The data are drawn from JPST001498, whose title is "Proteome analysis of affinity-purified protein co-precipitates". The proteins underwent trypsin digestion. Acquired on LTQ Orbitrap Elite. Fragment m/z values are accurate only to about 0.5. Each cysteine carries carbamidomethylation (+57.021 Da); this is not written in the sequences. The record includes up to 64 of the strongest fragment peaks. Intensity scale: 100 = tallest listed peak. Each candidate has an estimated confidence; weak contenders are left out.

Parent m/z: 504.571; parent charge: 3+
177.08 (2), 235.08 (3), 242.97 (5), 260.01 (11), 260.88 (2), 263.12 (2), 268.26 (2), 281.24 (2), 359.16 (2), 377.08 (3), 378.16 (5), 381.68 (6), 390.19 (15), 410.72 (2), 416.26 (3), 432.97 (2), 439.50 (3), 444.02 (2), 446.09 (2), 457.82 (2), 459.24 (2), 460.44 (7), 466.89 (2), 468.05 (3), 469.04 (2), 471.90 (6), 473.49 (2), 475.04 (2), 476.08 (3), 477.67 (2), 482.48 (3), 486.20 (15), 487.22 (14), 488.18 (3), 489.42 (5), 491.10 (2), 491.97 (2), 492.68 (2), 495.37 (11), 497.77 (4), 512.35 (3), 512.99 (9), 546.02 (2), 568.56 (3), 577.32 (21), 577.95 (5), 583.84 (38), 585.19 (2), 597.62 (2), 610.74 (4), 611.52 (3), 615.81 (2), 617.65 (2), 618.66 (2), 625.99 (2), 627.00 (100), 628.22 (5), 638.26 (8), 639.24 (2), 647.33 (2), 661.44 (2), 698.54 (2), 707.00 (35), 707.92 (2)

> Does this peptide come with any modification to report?
Negative.

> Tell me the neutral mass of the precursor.
That works out to 1510.691 Da: (m/z − 1.00728) × 3.

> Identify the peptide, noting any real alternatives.
1) VCVEFDGESWRK 99%

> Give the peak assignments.
y6++ (381.68), y8++ (512.99), y9++ (577.32), y10++ (627.00), y11++ (707.00), b2 (260.01)

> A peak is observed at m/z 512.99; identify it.
Assignment for m/z 512.99: y8++, i.e. the last 8 residues (FDGESWRK), charge 2+.

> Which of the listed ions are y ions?
y6, y8, y9, y10 and y11.